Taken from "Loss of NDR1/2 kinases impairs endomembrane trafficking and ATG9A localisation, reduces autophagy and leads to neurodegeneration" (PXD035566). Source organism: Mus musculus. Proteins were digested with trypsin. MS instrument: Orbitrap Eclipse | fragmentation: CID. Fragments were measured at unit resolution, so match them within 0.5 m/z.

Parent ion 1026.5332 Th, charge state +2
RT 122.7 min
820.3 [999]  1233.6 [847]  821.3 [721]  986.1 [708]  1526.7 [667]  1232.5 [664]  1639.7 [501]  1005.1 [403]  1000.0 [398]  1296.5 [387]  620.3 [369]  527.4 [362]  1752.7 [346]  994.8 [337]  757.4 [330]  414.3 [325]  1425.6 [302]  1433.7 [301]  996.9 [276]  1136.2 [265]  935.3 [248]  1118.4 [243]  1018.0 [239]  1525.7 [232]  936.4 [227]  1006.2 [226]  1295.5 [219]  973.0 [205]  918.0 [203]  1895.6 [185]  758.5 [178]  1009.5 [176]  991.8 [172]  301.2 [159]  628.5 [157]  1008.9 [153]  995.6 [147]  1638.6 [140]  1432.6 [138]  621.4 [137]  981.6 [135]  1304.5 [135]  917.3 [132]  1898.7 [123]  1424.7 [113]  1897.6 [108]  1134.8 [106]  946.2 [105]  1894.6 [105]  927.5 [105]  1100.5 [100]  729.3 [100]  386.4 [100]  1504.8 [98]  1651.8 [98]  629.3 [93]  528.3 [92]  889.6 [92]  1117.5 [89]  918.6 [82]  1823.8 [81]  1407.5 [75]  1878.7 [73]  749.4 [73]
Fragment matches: 620.3: y5 | 749.4: y6 | 820.3: y7 | 935.3: y8 | 1295.5: y11 | 1424.7: y12 | 1525.7: y13 | 1638.6: y14 | 301.2: b1 | 414.3: b2 | 527.4: b3 | 628.5: b4 | 757.4: b5 | 1232.5: b9 | 1432.6: b11 | 1118.4: y10-NH3 | 1407.5: y12-NH3 | 386.4: a2 | 729.3: a5 | 1117.5: b8 or y10-H2O | 528.3: b3 13C | 621.4: y5 13C | 758.5: b5 13C
Best match: [+229.1629]-ALLTEC[+57.0215]TVDAEAFNLR (99%)
Calculated mass: 2051.0560 Da; Error: -2.0 ppm; Organism: Mus musculus; Stretches of unproven order: C6-V8, A12-R16